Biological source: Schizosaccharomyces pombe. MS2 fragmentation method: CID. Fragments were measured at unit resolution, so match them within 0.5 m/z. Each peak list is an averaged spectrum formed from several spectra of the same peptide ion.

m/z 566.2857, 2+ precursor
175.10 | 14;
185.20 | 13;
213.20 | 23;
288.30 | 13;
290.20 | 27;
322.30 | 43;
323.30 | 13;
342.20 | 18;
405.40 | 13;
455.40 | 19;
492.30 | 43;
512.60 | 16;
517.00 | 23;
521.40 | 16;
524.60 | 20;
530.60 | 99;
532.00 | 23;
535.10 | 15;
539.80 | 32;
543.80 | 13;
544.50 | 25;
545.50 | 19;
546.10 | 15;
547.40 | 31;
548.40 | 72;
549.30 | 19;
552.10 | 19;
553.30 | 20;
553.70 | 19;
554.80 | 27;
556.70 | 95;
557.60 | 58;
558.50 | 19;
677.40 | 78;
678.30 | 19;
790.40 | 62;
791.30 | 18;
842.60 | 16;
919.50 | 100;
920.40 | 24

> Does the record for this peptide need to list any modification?
No modifications to list.

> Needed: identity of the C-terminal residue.
The residue is arginine (R).

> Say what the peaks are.
175.10: y1, 290.20: y2, 405.40: y3, 492.30: y4, 677.40: y6, 790.40: y7, 919.50: y8, 517.00: y9++, 213.20: b2, 342.20: b3, 455.40: b4, 842.60: b8, 185.20: a2, 678.30: y6 isotope, 791.30: y7 isotope, 920.40: y8 isotope

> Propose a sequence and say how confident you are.
VLEINASDDR
Conf.: 99%
Other possibilities: none

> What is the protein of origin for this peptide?
Chromosome transmission fidelity protein 18 (ctf18, Q9USQ1), residues 444 to 453.

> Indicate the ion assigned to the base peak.
m/z 919.50 corresponds to y8, i.e. the last 8 residues (EINASDDR), charge 1+.

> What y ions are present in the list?
y1, y2, y3, y4, y6, y7, y8 and y9.